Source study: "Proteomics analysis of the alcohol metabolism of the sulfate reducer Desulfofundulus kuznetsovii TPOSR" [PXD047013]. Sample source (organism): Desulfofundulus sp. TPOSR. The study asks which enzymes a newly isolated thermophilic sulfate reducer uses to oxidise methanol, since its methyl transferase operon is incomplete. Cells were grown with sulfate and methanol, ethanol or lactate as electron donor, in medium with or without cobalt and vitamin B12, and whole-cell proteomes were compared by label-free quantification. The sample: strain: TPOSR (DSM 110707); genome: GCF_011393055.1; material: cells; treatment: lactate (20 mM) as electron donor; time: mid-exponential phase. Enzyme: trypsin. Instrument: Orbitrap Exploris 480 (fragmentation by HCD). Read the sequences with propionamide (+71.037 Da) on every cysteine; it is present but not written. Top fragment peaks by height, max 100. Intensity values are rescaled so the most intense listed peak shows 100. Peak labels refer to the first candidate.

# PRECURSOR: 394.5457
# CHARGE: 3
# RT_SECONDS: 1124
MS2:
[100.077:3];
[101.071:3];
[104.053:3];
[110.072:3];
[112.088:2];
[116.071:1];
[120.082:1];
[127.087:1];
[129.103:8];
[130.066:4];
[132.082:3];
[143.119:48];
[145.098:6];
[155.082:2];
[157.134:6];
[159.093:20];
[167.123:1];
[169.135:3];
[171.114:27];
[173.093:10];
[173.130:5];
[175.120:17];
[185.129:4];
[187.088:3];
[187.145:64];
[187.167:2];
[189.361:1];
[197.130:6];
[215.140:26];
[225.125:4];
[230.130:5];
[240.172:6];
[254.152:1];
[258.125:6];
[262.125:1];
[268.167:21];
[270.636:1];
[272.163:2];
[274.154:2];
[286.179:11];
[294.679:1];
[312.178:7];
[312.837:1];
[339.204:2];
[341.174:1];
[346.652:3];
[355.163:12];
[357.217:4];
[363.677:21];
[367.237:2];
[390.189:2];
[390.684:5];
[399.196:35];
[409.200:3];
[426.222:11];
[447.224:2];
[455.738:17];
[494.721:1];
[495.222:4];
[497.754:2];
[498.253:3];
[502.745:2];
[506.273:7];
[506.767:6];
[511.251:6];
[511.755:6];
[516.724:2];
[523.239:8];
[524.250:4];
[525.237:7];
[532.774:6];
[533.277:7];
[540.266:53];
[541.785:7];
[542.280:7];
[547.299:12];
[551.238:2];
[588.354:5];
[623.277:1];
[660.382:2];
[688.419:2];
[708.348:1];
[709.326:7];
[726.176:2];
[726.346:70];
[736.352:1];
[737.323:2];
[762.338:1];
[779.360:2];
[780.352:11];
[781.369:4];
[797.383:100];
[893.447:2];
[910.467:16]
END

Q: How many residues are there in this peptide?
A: 10 amino acid residues.

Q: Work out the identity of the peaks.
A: {"y1": 175.120, "y2": 312.178, "y3": 426.222, "y4": 540.266, "y4++": 270.636, "y5": 726.346, "y5++": 363.677, "y6": 797.383, "y6++": 399.196, "y7": 910.467, "y7++": 455.738, "y9++": 541.785, "b2": 171.114, "b3": 272.163, "y3-NH3": 409.200, "y4-NH3": 523.239, "y4-NH3++": 262.125, "y5-NH3": 709.326, "y5-NH3++": 355.163, "y6-NH3": 780.352, "y6-NH3++": 390.684, "y7-NH3": 893.447, "y7-NH3++": 447.224, "y9-H2O++": 532.774, "b3-H2O": 254.152, "b4-H2O": 367.237, "a2": 143.119, "int(AT-CO)": 145.098, "int(AT-H2O)": 155.082, "int(LA-CO)": 157.134, "int(AT)": 173.093, "int(LA)": 185.129, "int(TL-CO)": 187.145, "int(TL-H2O)": 197.130, "int(TL)": 215.140, "int(AW-CO)": 230.130, "int(AW)": 258.125, "int(ATL-H2O)": 268.167, "int(ATL)": 286.179, "int(ATLA)": 357.217, "immonium H": 110.072, "immonium R-NH3": 112.088, "immonium W": 159.093, "y9-H2O++ iso1": 533.277}

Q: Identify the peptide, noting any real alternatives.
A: VATLAWNNHR
Confidence: 0.99
Also possible: none in contention